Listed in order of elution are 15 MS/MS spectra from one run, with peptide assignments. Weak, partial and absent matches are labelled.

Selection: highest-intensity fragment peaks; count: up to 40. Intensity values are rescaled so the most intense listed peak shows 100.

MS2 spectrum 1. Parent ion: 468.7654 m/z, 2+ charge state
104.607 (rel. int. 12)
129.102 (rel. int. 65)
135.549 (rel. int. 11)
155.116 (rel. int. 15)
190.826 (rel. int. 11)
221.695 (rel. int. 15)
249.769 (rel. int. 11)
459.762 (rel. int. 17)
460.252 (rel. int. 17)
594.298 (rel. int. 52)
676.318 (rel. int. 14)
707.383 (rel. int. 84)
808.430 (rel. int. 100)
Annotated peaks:
594.298 → y5
707.383 → y6 +L
808.430 → y7 +T
459.762 → p-18^2+
460.252 → p-17^2+
Peptide call: KTLAQGYR
Confidence: probable
Molecular formula: C41H69N13O12; Residues whose order the peaks leave open: A4-R8

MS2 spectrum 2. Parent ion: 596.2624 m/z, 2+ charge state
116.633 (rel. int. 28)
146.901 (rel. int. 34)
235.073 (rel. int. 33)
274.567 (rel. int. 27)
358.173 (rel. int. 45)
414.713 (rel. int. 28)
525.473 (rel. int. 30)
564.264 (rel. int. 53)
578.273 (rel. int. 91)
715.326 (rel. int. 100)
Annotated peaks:
578.273 → y5
715.326 → y6 +H
358.173 → y6^2+
414.713 → y7^2+ +I
235.073 → b2 +M[Oxidation]S
Peptide call: M[Oxidation]SEIHGMSQR
Confidence: probable
Molecular formula: C46H78N16O17S2; Residues whose order the peaks leave open: M1-S2, G6-R10

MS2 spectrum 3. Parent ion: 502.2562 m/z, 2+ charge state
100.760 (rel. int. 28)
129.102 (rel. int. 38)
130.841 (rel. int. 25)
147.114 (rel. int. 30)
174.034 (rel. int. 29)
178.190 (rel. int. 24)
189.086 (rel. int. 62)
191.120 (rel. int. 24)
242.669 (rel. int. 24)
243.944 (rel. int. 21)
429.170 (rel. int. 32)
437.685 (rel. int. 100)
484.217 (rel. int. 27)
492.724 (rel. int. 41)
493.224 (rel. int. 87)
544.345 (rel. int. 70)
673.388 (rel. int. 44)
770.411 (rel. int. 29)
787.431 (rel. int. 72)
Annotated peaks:
147.114 → y1 +K
544.345 → y5
673.388 → y6 +E
787.431 → y7 +N
129.102 → y1-18
770.411 → y7-17
189.086 → a2
Peptide call: DTNEGVQIK
Confidence: confident
Molecular formula: C41H70N12O17; Residues whose order the peaks leave open: D1-T2, G5-I8

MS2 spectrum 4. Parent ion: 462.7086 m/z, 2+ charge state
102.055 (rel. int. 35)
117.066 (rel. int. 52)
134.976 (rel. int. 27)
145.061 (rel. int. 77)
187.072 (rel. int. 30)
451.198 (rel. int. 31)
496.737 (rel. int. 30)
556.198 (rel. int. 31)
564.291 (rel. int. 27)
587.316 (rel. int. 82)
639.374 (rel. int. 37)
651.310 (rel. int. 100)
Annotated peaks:
451.198 → y3 +M[Oxidation]ER
564.291 → y4 +I
651.310 → y5 +S
145.061 → b2 +SG
587.316 → y5-64
117.066 → a2
187.072 → int(GE)
102.055 → Imm-E
Peptide call: SGESIM[Oxidation]ER
Confidence: confident
Molecular formula: C35H61N11O16S; Residues whose order the peaks leave open: S1-G2, M6-R8

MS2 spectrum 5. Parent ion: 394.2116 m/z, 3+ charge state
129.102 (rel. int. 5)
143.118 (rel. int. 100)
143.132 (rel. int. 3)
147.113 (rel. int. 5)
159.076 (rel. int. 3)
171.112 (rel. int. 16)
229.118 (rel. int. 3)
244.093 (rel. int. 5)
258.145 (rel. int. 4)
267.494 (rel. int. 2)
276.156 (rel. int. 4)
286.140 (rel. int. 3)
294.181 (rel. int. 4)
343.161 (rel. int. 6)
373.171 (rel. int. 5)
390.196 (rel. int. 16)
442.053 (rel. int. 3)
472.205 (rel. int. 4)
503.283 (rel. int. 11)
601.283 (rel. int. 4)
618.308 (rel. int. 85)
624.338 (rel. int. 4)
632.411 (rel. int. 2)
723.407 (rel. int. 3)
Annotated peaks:
147.113 → y1 +K
294.181 → y2 +F
624.338 → y5 +SKD
723.407 → y6 +V
171.112 → b2 +VA
286.140 → b3 +D
129.102 → y1-18
143.118 → a2
258.145 → a3
Peptide call: VADATVSKDFK
Confidence: confident
Molecular formula: C52H85N13O18; Residues whose order the peaks leave open: V1-A2, A4-T5, S7-D9

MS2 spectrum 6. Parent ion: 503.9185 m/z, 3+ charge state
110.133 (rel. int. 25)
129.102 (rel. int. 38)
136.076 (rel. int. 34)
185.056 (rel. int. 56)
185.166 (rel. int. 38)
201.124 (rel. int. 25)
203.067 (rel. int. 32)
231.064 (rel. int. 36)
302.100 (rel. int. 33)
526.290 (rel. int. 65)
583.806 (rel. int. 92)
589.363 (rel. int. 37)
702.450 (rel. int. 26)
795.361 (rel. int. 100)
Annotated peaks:
589.363 → y5
702.450 → y6 +L
526.290 → y9^2+ +ADY
583.806 → y10^2+ +D
231.064 → b2 +DD
129.102 → y1-18
203.067 → a2
302.100 → int(DAD)
136.076 → Imm-Y
Peptide call: DDIDADYLEGKKK
Confidence: probable
Molecular formula: C65H104N16O25; Residues whose order the peaks leave open: A5-Y7, E9-K13

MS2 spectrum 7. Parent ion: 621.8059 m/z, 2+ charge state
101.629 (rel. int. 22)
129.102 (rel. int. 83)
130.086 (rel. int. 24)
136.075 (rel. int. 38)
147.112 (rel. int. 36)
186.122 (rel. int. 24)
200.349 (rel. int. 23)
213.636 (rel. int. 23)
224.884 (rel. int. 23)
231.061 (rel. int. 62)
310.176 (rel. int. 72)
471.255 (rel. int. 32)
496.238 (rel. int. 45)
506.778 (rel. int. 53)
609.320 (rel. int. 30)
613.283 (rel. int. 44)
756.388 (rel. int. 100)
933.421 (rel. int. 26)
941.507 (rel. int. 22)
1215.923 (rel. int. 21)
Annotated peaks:
147.112 → y1 +K
310.176 → y2 +Y
496.238 → y4 +GE
609.320 → y5 +I
756.388 → y6 +F
941.507 → y8 +GK
471.255 → y8^2+
506.778 → y9^2+ +A
231.061 → b2 +DD
933.421 → b9
129.102 → y1-18
130.086 → y1-17
613.283 → p-17^2+
186.122 → int(GK)
136.075 → Imm-Y
Peptide call: DDAGKFIGEYK
Confidence: confident
Molecular formula: C56H83N13O19; Residues whose order the peaks leave open: G4-K5, G8-E9

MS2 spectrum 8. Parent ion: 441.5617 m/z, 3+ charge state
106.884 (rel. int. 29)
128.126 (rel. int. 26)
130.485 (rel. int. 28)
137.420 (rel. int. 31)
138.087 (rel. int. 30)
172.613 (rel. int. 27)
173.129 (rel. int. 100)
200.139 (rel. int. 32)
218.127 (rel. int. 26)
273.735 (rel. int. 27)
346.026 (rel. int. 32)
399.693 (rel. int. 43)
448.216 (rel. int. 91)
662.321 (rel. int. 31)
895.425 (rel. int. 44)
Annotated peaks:
399.693 → y6^2+
895.425 → y7 +P
448.216 → y7^2+
173.129 → a2
Peptide call: SLNLPHEDELR
Confidence: possible

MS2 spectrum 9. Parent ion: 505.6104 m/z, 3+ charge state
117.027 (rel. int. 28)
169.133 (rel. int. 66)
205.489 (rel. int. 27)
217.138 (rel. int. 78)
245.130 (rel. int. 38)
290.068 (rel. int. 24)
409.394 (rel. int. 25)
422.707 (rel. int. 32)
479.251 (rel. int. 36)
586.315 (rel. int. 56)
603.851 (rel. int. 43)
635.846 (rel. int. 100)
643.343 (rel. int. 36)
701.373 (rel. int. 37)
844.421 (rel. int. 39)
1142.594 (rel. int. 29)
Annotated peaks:
844.421 → y6
422.707 → y6^2+
479.251 → y7^2+ +L
586.315 → y9^2+ +TL
635.846 → y10^2+ +V
701.373 → y11^2+ +M
245.130 → b2 +IM
603.851 → y10-64^2+
217.138 → a2
Peptide call: IMVTLLHEM[Oxidation]QKR
Confidence: probable
Molecular formula: C65H115N19O18S2; Residues whose order the peaks leave open: T4-L5, H7-R12

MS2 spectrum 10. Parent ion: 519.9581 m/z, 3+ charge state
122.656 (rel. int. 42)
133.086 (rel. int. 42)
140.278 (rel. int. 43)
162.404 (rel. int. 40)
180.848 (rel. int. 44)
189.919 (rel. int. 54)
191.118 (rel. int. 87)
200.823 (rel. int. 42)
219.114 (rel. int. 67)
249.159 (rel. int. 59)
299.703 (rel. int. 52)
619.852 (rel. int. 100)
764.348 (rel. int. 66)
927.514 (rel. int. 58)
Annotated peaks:
299.703 → y5^2+
927.514 → y8 +EEA
619.852 → y11^2+ +PTI
219.114 → b2 +AF
191.118 → a2
Peptide call: AFTPTIEEAPVKVR
Confidence: probable
Molecular formula: C71H116N18O21; Residues whose order the peaks leave open: A1-F2, P4-I6, E7-A9, P10-R14

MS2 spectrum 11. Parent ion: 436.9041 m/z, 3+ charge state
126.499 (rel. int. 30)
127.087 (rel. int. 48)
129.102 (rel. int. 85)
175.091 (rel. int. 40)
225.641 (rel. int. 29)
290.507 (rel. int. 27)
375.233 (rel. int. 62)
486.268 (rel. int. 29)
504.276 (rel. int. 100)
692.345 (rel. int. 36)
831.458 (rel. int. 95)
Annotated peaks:
375.233 → y3 +TVR
504.276 → y4 +E
831.458 → y7 +DVL
692.345 → b6
486.268 → y4-18
175.091 → a2
Peptide call: AMFKDVLETVR
Confidence: probable
Molecular formula: C58H97N15O17S; Residues whose order the peaks leave open: A1-K4, D5-V6, T9-R11

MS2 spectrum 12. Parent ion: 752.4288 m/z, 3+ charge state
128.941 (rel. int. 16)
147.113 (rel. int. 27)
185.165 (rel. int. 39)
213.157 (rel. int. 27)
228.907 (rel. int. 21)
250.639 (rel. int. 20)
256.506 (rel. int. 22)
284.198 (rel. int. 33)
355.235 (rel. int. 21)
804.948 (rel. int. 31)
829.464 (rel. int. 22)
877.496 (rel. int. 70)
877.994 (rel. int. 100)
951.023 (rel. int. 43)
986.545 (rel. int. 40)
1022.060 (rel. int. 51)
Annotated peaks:
147.113 → y1 +K
877.496 → y16^2+
951.023 → y17^2+ +F
986.545 → y18^2+ +A
1022.060 → y19^2+ +A
213.157 → b2 +VL
284.198 → b3 +A
355.235 → b4 +A
185.165 → a2
877.994 → y16^2+ M+1
Peptide call: VLAAFPDEGKVRVEGVNILTK
Confidence: probable
Molecular formula: C102H171N27O30; Residues whose order the peaks leave open: V1-L2, P6-T20

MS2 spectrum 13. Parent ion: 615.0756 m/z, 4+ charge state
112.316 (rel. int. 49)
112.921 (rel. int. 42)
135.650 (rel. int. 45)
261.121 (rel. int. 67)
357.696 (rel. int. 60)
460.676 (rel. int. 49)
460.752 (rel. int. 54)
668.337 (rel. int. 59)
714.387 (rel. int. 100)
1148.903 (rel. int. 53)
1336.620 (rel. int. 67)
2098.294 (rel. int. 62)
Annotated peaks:
714.387 → y6
357.696 → y6^2+
668.337 → y11^2+
Peptide call: KAHELDLLTTPYVFDPDQARK
Confidence: possible

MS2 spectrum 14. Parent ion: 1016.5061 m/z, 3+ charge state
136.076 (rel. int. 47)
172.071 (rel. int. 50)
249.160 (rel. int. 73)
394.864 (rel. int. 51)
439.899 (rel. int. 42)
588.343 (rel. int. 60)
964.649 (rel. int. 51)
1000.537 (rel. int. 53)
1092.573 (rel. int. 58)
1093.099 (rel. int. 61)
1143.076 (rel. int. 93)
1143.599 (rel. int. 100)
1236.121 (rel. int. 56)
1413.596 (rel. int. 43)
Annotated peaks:
588.343 → y6
1000.537 → y10
1143.076 → y23^2+
1236.121 → y24^2+ +W
249.160 → a2
172.071 → int(NG)
136.076 → Imm-Y
Peptide call: YLNGEWTGGNDEGQTLAIKSPIDGSLVGR
Confidence: possible

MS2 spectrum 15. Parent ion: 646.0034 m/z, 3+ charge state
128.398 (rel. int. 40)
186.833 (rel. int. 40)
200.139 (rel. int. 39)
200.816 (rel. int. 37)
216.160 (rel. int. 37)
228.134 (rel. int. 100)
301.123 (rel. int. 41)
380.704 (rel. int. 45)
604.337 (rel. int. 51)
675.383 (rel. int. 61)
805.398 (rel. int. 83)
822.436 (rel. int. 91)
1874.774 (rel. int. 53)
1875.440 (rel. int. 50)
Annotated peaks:
604.337 → y5
675.383 → y6 +A
822.436 → y7 +F
805.398 → y14^2+
228.134 → b2 +IN
200.139 → a2
Peptide call: INVNTECQLVFAEATRK
Confidence: probable
Molecular formula: C83H138N24O27S; Residues whose order the peaks leave open: I1-N2, N4-V10, E13-K17

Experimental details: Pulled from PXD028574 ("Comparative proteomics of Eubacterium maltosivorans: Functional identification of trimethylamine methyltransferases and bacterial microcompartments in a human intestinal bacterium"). The biological material was derived from Eubacterium maltosivorans. Sample details: material: cells; medium: basal medium with 2.5 g/L peptone and 2.5 g/L yeast extract; treatment: betaine; dose: 20 mM; time: late exponential phase. Protease for the digest: trypsin. Instrument and fragmentation method: Orbitrap Exploris 480, HCD.